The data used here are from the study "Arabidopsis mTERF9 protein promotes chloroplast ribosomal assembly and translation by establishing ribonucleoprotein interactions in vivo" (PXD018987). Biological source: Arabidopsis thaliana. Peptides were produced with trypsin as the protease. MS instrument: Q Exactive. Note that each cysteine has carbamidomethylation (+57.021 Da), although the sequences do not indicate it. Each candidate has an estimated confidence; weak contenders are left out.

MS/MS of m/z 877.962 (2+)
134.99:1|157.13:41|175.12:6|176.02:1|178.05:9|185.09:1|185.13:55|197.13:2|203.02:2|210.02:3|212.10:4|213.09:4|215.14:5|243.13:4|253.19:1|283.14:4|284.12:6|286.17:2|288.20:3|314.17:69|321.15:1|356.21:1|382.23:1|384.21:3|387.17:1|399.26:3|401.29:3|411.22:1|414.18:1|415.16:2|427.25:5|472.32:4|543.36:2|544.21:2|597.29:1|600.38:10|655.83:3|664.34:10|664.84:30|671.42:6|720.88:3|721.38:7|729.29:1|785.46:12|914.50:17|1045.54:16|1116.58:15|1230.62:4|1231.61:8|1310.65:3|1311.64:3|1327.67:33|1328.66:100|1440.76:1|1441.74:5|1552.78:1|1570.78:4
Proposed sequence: AIELPN(+0.98)AMENAGAALIR
Conf.: very high
Modified residues: deamidation on N6 | Formula: C75H127N21O25S | Share of listed intensity explained: 83% | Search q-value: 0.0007 | Order taken from the database: A1-I2
Peak assignments:
- 157.13: a2
- 175.12: y1
- 185.13: b2
- 213.09: PN(+0.98) internal
- 215.14: IE-CO internal
- 243.13: IE internal
- 284.12: PN(+0.98)A internal
- 286.17: a3
- 288.20: y2
- 314.17: b3
- 356.21: IEL internal
- 399.26: a4
- 401.29: y3
- 415.16: PN(+0.98)AM internal
- 427.25: b4
- 472.32: y4
- 543.36: y5
- 544.21: PN(+0.98)AME internal
- 600.38: y6
- 655.83: y13-H2O++
- 664.84: y13++
- 671.42: y7
- 721.38: y14++
- 785.46: y8
- 914.50: y9
- 1045.54: y10
- 1116.58: y11
- 1231.61: y12
- 1310.65: y13-H2O
- 1311.64: y13-NH3
- 1328.66: y13
- 1441.74: y14
- 1552.78: y15-H2O
- 1570.78: y15